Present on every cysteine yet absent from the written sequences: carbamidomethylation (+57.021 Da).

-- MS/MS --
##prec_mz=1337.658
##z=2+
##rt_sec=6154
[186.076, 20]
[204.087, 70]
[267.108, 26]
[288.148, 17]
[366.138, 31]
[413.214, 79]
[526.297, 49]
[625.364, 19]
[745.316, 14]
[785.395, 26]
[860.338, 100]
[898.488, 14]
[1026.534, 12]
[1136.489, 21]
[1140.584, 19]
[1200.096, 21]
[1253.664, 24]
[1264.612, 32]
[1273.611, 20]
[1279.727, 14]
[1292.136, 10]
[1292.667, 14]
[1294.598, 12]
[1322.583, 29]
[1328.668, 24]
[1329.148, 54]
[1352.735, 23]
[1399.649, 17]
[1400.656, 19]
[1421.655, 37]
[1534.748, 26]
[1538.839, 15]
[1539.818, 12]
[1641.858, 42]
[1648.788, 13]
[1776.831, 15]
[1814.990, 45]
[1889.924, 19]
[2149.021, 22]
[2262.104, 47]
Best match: RMPCAEDYLSVVLNQLCVLHEK 99%
Elemental formula: C115H188N32O35S3; Intensity explained: 76%; Bonds covered: 15 of 21; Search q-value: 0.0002; Protein match: Albumin (ALB, P02768); Precursor neutral mass: 2673.301 Da; Stretches of unproven order: R1-M2, P3-E6, Y8-L9, S10-V11
Assignments: 413.21 [y3 +HEK]; 526.30 [y4 +L]; 625.36 [y5 +V]; 785.40 [y6 +C]; 898.49 [y7 +L]; 1026.53 [y8 +Q]; 1140.58 [y9 +N]; 1253.66 [y10 +L]; 1352.74 [y11 +V]; 1538.84 [y13 +SV]; 1814.99 [y15 +YL]; 288.15 [b2 +RM]; 745.32 [b6]; 860.34 [b7 +D]; 1136.49 [b9 +YL]; 1322.58 [b11 +SV]; 1421.66 [b12 +V]; 1534.75 [b13 +L]; 1648.79 [b14 +N]; 1776.83 [b15 +Q]; 1889.92 [b16 +L]; 2149.02 [b18 +CV]; 2262.10 [b19 +L]; 1200.10 [b20++ +H]; 1264.61 [b21++ +E]; 1294.60 [a11]; 1328.67 [precursor-H2O++]; 1329.15 [precursor-NH3++]; 267.11 [internal HE]

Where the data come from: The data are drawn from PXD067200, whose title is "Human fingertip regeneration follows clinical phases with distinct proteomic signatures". Taxon: Homo sapiens. Experimental condition: material: wound fluid; clinical group: fingertip amputation wound; treatment: silicone finger cap. Digestion was done with trypsin. The mass spectrometer was Q Exactive HF.